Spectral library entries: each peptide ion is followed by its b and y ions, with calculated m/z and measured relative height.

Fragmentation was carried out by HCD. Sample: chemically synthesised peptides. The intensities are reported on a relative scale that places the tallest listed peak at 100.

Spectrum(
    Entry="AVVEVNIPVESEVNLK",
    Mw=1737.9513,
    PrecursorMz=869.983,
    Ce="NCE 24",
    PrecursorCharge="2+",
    moz=[1014.55, 725.42, 399.22, 1241.67, 612.34, 498.29, 1127.63, 270.18, 1340.74, 171.11, 1469.78, 689.38, 374.24, 818.43, 473.31, 917.49, 507.78, 147.11, 784.93, 260.20, 602.35, 1568.85, 735.40, 670.87, 1266.66, 564.32, 1050.58, 921.54, 1137.61, 822.47, 1365.73, 1479.77, 1592.85, 834.46, 459.25],
    rel=[100, 28, 23, 22, 14, 11, 9, 8, 8, 7, 4, 4, 3, 3, 2, 2, 1, 1, 1, 1, 1, 1, 1, 1, 1, 1, 1, 1, 1, 1, 1, 1, 1, 1, 1],
    ion=["y9", "b7", "b4", "y11", "b6", "b5", "y10", "b3", "y12", "b2", "y13", "y6", "y3", "y7", "y4", "y8", "y9++", "y1", "y14++", "y2", "y5", "y14", "y13++", "y12++", "b12", "y10++", "b10", "b9", "b11", "b8", "b13", "b14", "b15", "y15++", "y8++"]
)

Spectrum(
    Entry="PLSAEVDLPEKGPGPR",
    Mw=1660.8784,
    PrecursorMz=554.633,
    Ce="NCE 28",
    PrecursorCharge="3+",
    moz=[726.38, 475.77, 211.14, 782.92, 419.23, 837.46, 682.86, 712.35, 582.82, 483.27, 647.34, 298.18, 498.26, 533.29, 1065.57, 611.36, 426.25, 667.35, 825.44, 175.12, 597.32, 740.40, 950.54, 306.18],
    rel=[100, 30, 26, 23, 16, 14, 12, 12, 11, 10, 10, 5, 5, 4, 3, 3, 3, 3, 3, 3, 2, 2, 2, 1],
    ion=["y14++", "y9++", "b2", "y15++", "y8++", "y8", "y13++", "b7", "y11++", "y5", "y12++", "b3", "b5", "y10++", "y10", "y6", "y4", "b13++", "b8", "y1", "b6", "y7", "y9", "y6++"]
)

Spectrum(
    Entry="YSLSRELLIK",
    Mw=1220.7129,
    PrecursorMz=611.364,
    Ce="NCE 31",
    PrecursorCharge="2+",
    moz=[147.11, 962.53, 849.45, 260.20, 1075.61, 373.28, 481.77],
    rel=[100, 96, 80, 75, 17, 15, 9],
    ion=["y1", "b8", "b7", "y2", "b9", "y3", "b8++"]
)

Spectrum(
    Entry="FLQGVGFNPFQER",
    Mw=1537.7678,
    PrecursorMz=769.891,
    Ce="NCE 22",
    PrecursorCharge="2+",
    moz=[994.47, 639.81, 1150.56, 676.34, 545.31, 790.38, 389.22, 937.45, 446.24, 261.16, 304.16, 1093.54, 863.44, 1278.62, 749.40, 432.22, 696.36, 602.33, 175.12, 579.29, 1235.62, 575.79, 1107.56, 1364.66, 547.27, 497.74, 469.23, 960.49, 395.70],
    rel=[100, 65, 40, 38, 37, 27, 22, 17, 15, 13, 11, 11, 9, 9, 8, 7, 7, 7, 5, 2, 2, 2, 1, 1, 1, 1, 1, 1, 1],
    ion=["y8", "y11++", "y10", "y5", "b5", "y6", "b3", "y7", "b4", "b2", "y2", "y9", "b8", "y11", "b7", "y3", "y12++", "b6", "y1", "y4", "b11", "y10++", "b10", "b12", "y9++", "y8++", "y7++", "b9", "y6++"]
)

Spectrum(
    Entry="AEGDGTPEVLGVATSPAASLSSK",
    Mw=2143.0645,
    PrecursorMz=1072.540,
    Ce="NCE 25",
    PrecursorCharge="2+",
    moz=[1175.63, 1019.54, 1613.87, 807.44, 1288.71, 760.42, 531.20, 948.50, 847.45, 856.37, 969.45, 1125.54, 521.29, 1118.61, 1387.78, 321.18, 757.30, 972.50, 373.14, 434.26, 592.33, 1026.47, 234.14, 1384.66, 1196.58, 857.96, 886.48, 201.09, 1297.63, 258.11, 1516.82, 430.16, 147.11],
    rel=[100, 97, 70, 70, 65, 48, 44, 39, 33, 30, 26, 26, 18, 17, 17, 16, 13, 10, 9, 8, 8, 7, 7, 6, 6, 4, 4, 4, 4, 4, 3, 3, 3],
    ion=["y13", "y11", "y17", "y17++", "y14", "y8", "b6", "y10", "y9", "b9", "b10", "b12", "y5", "y12", "y15", "y3", "b8", "y21++", "b4", "y4", "y6", "b11", "y2", "b15", "b13", "y18++", "y19++", "b2", "b14", "b3", "y16", "b5", "y1"]
)

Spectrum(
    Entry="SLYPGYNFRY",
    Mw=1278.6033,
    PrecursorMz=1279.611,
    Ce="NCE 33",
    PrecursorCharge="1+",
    moz=[916.43, 1098.54, 485.25, 599.29, 201.12, 364.19, 1079.49, 681.32, 518.26, 338.18, 762.36, 942.44, 795.37],
    rel=[100, 81, 41, 27, 26, 22, 22, 19, 17, 17, 16, 15, 14],
    ion=["y7", "b9", "y3", "y4", "b2", "b3", "y8", "b6", "b5", "y2", "y5", "b8", "b7"]
)

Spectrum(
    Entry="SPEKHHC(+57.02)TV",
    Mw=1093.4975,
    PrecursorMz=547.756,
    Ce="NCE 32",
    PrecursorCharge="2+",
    moz=[504.24, 489.22, 185.09, 438.69, 781.38, 516.22, 455.71, 716.35, 653.28, 379.16, 910.42, 219.13, 442.23],
    rel=[100, 50, 43, 43, 39, 38, 32, 31, 29, 26, 26, 20, 20],
    ion=["y8++", "b8++", "b2", "b7++", "y6", "y4", "y7++", "b6", "y5", "y3", "y7", "y2", "b4"]
)

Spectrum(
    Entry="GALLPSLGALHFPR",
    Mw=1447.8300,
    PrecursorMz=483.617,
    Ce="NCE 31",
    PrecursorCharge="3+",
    moz=[547.81, 242.15, 797.44, 499.28, 455.77, 997.56, 556.30, 604.35, 910.53, 419.24, 272.17, 669.38, 399.22, 539.32, 740.42, 355.23, 129.07, 1094.61, 278.65, 175.12, 370.71],
    rel=[100, 48, 19, 14, 12, 12, 11, 11, 10, 9, 8, 7, 5, 5, 5, 4, 3, 2, 2, 1, 1],
    ion=["y10++", "b3", "y7", "y9++", "y8++", "y9", "y4", "y11++", "y8", "y3", "y2", "y5", "y7++", "b6", "y6", "b4", "b2", "y10", "y4++", "y1", "y6++"]
)

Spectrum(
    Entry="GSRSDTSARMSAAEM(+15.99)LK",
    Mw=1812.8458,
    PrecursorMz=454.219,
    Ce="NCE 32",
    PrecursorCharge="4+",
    moz=[605.80, 604.27, 604.28, 503.22, 147.11, 568.76, 536.27, 607.31, 562.28, 260.20, 407.23, 459.72, 639.80, 304.16, 656.32, 388.19, 301.16, 302.64, 525.24, 678.35, 145.06, 704.32, 765.38, 526.77, 557.27, 505.24, 252.11, 762.34, 896.42],
    rel=[100, 97, 97, 93, 79, 72, 69, 65, 55, 38, 37, 34, 19, 18, 14, 13, 12, 11, 11, 10, 9, 8, 7, 7, 6, 6, 5, 4, 3],
    ion=["y11++", "b6", "b12++", "b5", "y1", "b11++", "y4", "y5", "y10++", "y2", "y3", "b9++", "b13++", "y5++", "y12++", "b4", "b3", "b6++", "b10++", "y6", "b2", "b14++", "y7", "y9++", "y15+++", "y14+++", "b5++", "b8", "y8"]
)

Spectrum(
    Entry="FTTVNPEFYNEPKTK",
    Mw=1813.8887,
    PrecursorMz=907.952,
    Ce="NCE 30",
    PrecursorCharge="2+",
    moz=[1252.62, 1366.66, 473.31, 879.46, 626.81, 1026.53, 683.84, 249.12, 350.17, 716.39, 563.28, 1155.57, 1465.73, 783.89, 449.24, 733.37, 602.35, 248.16, 1566.78, 1567.74, 376.26, 147.11],
    rel=[100, 44, 32, 18, 16, 16, 12, 10, 9, 8, 8, 8, 6, 6, 5, 5, 5, 5, 2, 1, 1, 1],
    ion=["y10", "y11", "y4", "y7", "y10++", "y8", "y11++", "b2", "b3", "y6", "b5", "y9", "y12", "y13++", "b4", "y12++", "y5", "y2", "y13", "b13", "y3", "y1"]
)

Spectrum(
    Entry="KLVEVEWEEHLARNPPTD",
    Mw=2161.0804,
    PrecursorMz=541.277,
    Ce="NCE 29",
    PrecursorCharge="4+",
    moz=[134.04, 732.85, 569.37, 470.30, 578.64, 677.02, 235.09, 540.62, 698.41, 429.20, 242.19, 610.99, 699.34, 341.25, 575.29, 639.81, 867.45, 640.32, 797.37, 770.38, 883.46, 643.34, 510.76, 332.15],
    rel=[100, 43, 42, 37, 35, 27, 26, 25, 20, 18, 13, 13, 13, 12, 12, 12, 11, 11, 10, 8, 8, 6, 6, 4],
    ion=["y1", "y12++", "b5", "b4", "b14+++", "b17+++", "y2", "b13+++", "b6", "y4", "b2", "b15+++", "y6", "b3", "y10++", "y11++", "b14++", "b10++", "y13++", "y7", "y8", "b16+++", "y9++", "y3"]
)

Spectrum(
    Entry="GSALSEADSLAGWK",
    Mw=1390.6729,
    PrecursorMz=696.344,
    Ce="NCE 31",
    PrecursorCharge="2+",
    moz=[1063.51, 976.47, 847.43, 776.39, 216.10, 390.21, 661.37, 461.25, 147.11, 1176.59, 329.18, 333.19, 416.21, 145.06, 574.33, 731.32],
    rel=[100, 40, 38, 22, 21, 20, 18, 17, 14, 13, 9, 7, 3, 3, 3, 2],
    ion=["y10", "y9", "y8", "y7", "b3", "y3", "y6", "y4", "y1", "y11", "b4", "y2", "b5", "b2", "y5", "b8"]
)

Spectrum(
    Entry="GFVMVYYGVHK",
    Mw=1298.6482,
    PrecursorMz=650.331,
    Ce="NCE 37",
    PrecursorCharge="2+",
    moz=[205.10, 284.17, 304.17, 766.39, 603.32, 865.46, 440.26, 996.50, 383.24, 147.11, 435.21, 1095.57, 534.27, 383.70, 433.23, 498.75],
    rel=[100, 100, 87, 51, 36, 36, 32, 29, 11, 10, 9, 6, 2, 1, 1, 1],
    ion=["b2", "y2", "b3", "y6", "y5", "y7", "y4", "y8", "y3", "y1", "b4", "y9", "b5", "y6++", "y7++", "y8++"]
)

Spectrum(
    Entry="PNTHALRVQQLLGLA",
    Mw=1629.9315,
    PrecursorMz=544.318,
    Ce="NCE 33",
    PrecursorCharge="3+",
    moz=[573.31, 714.91, 629.85, 686.40, 203.14, 509.28, 771.45, 212.10, 1017.56, 1145.62, 260.16, 313.15, 889.50, 450.21, 521.25, 395.72, 261.13],
    rel=[100, 98, 78, 22, 17, 10, 6, 5, 4, 3, 3, 3, 3, 3, 2, 2, 2],
    ion=["b10++", "b13++", "b11++", "b12++", "y2", "b9++", "b14++", "b2", "b9", "b10", "y3", "b3", "b8", "b4", "b5", "b7++", "b5++"]
)